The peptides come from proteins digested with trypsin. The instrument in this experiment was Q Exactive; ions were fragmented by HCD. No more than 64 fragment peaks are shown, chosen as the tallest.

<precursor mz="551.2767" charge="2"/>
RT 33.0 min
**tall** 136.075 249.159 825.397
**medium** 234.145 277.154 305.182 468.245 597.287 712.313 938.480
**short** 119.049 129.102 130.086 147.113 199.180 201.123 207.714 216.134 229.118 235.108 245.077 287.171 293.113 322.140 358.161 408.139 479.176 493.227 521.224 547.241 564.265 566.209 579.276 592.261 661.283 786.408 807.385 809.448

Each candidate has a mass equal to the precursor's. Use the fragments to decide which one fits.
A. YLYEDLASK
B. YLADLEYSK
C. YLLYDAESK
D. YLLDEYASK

D: YLLDEYASK.

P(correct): 0.99
Assigned peaks:
- y1, 147.113
- y2, 234.145
- y3, 305.182
- y4, 468.245
- y5, 597.287
- y6, 712.313
- y7, 825.397
- y8, 938.480
- b2, 277.154
- y1-H2O, 129.102
- y1-NH3, 130.086
- y2-H2O, 216.134
- y3-H2O, 287.171
- y5-H2O, 579.276
- y7-H2O, 807.385
- a2, 249.159
- internal LD-CO, 201.123
- internal LD, 229.118
- internal YA, 235.108
- internal DE, 245.077
- internal EY, 293.113
- internal YAS, 322.140
- internal LDE, 358.161
- internal DEY, 408.139
- internal DEYA, 479.176
- internal LDEY, 521.224
- imm(Y), 136.075